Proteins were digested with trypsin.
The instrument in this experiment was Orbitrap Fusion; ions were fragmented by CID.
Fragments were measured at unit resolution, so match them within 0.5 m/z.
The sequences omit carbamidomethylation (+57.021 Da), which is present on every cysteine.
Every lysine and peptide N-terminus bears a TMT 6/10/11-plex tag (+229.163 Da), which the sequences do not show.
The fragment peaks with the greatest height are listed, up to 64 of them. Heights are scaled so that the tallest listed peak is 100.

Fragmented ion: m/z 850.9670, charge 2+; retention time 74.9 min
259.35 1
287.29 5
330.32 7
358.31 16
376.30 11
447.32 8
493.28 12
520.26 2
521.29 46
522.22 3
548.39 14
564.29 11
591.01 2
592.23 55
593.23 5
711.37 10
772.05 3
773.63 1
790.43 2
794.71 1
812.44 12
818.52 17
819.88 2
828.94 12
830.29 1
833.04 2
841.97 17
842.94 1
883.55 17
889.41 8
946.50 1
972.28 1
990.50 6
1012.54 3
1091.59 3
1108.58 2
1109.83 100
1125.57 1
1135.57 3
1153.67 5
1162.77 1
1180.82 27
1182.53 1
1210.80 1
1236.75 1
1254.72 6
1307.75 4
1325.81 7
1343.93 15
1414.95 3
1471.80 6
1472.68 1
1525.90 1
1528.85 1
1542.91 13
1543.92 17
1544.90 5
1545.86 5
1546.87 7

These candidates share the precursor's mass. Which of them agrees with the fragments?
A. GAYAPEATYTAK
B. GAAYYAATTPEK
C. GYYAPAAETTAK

Answer: A (GAYAPEATYTAK). A count of matched b and y ions gives 22 for A, 9 for B and 8 for C.

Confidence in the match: 99%
Fragment annotation:
287.29: b1
330.32: a2
358.31: b2
376.30: y1
447.32: y2
493.28: a3
521.29: b3
522.22: b3 iso1
548.39: y3
564.29: a4
591.01: y9++
592.23: b4
593.23: b4 iso1
711.37: y4
790.43: a6
812.44: y5
818.52: b6
841.97: prec-H2O++
883.55: y6
889.41: b7
990.50: b8
1012.54: y7
1091.59: y8-H2O
1109.83: y8
1135.57: b9-H2O
1153.67: b9
1180.82: y9
1254.72: b10
1307.75: b11-H2O
1343.93: y10
1414.95: y11